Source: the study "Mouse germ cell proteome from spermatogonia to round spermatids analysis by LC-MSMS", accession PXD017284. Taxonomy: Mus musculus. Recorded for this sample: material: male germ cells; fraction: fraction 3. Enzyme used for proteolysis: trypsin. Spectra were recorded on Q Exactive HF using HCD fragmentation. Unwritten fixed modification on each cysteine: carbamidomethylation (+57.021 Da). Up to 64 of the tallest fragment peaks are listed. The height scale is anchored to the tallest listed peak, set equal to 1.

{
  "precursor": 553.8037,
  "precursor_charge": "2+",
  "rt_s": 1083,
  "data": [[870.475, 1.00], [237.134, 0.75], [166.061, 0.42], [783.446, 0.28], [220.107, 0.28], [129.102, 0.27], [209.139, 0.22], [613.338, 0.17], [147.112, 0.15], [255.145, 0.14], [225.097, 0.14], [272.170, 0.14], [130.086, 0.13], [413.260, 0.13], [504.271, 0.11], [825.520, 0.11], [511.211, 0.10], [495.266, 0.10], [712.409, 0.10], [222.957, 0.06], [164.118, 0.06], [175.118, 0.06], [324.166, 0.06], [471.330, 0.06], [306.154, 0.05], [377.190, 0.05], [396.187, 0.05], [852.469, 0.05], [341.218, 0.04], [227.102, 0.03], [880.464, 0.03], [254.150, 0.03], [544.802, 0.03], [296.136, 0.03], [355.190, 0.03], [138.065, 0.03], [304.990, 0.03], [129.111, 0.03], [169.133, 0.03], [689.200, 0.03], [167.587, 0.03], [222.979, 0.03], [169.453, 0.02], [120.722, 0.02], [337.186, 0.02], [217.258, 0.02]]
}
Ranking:
1. VHSAVGQGVPR - firm
Modifications: none
Calculated mass: 1105.5992 Da
Precursor error: -5.8 ppm
Share of listed intensity explained: 61%
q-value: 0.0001
Protein: TBC1 domain family member 1 (Tbc1d1, Q60949)
Protein positions: 880-890
Taxon: Mus musculus
Measured neutral mass: 1105.593 Da
Ions assigned:
175.12 y1
272.17 y2
613.34 y6
712.41 y7
783.45 y8
870.48 y9
504.27 y10++
237.13 b2
324.17 b3
255.15 y2-NH3
852.47 y9-H2O
495.27 y10-H2O++
306.15 b3-H2O
377.19 b4-H2O
209.14 a2
544.80 parent-H2O++
225.10 internal-HS
254.15 internal-GVP
296.14 internal-HSA